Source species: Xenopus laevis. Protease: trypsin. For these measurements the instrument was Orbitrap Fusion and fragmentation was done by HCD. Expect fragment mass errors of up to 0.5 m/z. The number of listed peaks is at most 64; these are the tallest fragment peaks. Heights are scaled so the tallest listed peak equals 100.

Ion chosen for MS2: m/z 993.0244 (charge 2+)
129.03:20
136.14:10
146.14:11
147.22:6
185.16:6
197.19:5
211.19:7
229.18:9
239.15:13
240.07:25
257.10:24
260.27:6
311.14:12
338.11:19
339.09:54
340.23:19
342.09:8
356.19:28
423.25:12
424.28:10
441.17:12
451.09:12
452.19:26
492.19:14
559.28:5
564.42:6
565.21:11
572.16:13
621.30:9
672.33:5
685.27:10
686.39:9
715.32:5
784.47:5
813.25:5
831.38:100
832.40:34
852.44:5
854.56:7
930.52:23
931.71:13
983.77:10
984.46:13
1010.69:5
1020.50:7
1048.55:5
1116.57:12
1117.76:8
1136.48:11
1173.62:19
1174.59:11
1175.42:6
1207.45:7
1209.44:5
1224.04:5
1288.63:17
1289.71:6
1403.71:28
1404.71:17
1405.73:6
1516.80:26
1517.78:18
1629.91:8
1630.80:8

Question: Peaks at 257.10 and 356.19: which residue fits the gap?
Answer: The spacing of 99.09 matches valine (V), whose residue mass is 99.07.

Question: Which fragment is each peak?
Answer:
mz,ion
260.27,y2
492.19,y4
621.30,y5
831.38,y7
930.52,y8
1116.57,y9
559.28,y9(2+)
1173.62,y10
1288.63,y11
1403.71,y12
1516.80,y13
1629.91,y14
257.10,b2
356.19,b3
129.03,y1-18
239.15,b2-18
240.07,b2-17
338.11,b3-18
339.09,b3-17
452.19,b4-17
564.42,b5-18
565.21,b5-17
852.44,b8-17
1136.48,b10-18
229.18,a2
441.17,a4
784.47,a7
832.40,y7 M+1
931.71,y8 M+1
1117.76,y9 M+1
1174.59,y10 M+1
1289.71,y11 M+1
1404.71,y12 M+1
1517.78,y13 M+1
1630.80,y14 M+1

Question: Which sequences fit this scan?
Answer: QQVLLDDGWVPLETMIK
Reliability: very strong, 99%

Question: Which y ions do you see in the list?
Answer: y2, y4, y5, y7, y8, y9, y10, y11, y12, y13 and y14.